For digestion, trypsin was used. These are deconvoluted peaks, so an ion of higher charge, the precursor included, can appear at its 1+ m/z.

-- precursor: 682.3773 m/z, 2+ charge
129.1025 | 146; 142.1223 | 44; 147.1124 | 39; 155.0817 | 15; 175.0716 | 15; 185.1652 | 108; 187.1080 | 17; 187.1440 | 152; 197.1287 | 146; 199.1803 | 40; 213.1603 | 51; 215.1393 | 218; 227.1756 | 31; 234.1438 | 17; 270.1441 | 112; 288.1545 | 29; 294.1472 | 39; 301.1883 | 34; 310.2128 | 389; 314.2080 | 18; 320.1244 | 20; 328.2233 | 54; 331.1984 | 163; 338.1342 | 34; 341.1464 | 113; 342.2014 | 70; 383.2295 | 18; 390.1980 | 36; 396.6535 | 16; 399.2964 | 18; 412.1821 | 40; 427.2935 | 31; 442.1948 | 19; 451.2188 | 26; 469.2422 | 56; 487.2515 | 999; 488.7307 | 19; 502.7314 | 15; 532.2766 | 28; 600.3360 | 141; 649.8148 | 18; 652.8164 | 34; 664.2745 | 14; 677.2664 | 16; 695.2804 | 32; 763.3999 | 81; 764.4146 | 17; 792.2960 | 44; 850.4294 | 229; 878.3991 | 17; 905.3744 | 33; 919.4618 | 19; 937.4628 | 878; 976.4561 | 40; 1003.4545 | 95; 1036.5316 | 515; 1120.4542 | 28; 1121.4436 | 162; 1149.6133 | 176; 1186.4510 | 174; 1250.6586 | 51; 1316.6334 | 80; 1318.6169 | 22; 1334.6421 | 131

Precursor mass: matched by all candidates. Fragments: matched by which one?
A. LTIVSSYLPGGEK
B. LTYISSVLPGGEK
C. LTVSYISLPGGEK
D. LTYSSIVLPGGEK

A, peptide LTIVSSYLPGGEK.

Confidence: 0.99
Peak annotations:
147.1124,y1
390.1980,y4
487.2515,y5
600.3360,y6
763.3999,y7
850.4294,y8
937.4628,y9
1036.5316,y10
1149.6133,y11
1250.6586,y12
215.1393,b2
328.2233,b3
427.2935,b4
764.4146,b7
129.1025,y1-H2O
919.4618,y9-H2O
197.1287,b2-H2O
310.2128,b3-H2O
187.1440,a2
399.2964,a4
155.0817,PG internal
175.0716,SS internal
185.1652,IV-CO internal
187.1080,VS internal
213.1603,IV internal
314.2080,TIV internal
320.1244,SSY-H2O internal
338.1342,SSY internal
341.1464,PGGE internal
451.2188,SSYL internal